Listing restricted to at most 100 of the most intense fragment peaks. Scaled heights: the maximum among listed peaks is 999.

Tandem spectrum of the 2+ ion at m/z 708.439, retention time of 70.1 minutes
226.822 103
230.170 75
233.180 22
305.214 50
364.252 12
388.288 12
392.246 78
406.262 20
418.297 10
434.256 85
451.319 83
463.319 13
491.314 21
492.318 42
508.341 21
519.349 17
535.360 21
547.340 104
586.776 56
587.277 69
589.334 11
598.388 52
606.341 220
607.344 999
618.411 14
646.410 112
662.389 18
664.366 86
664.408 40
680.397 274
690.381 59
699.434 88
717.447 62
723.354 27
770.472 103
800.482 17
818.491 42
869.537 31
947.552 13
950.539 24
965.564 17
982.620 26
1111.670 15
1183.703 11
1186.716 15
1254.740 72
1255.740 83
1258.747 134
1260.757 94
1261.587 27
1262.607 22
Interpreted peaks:
- whole tag, 305.21
- a1, 406.26
- b1, 434.26
- y1, 451.32
- a2, 519.35
- b2, 547.34
- y2, 598.39
- a3, 618.41
- b3, 646.41
- y3, 699.43
- b4, 717.45
- y4, 770.47
- b5-H2O, 800.48
- b5, 818.49
- y5, 869.54
- b6-H2O, 947.55
- b6, 965.56
- y6, 982.62
Top candidate: [TMTpro]-ELVATFK[TMTpro] (confidence 99%)
Modifications: a TMTpro tag on the N-terminus and a TMTpro tag on K7
Matched intensity: 25%
Species: Bdellovibrio bacteriovorus
Measured neutral mass: 1414.863 Da
Order not fixed by the main ion series: none

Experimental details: The material is from Bdellovibrio bacteriovorus HD100. Recorded for this sample: strain: HD100 and K-12 MG1655; material: cell pellet; genotype: wild type; medium: Ca/HEPES buffer. Enzyme used for proteolysis: trypsin. Spectra from Orbitrap Fusion Lumos.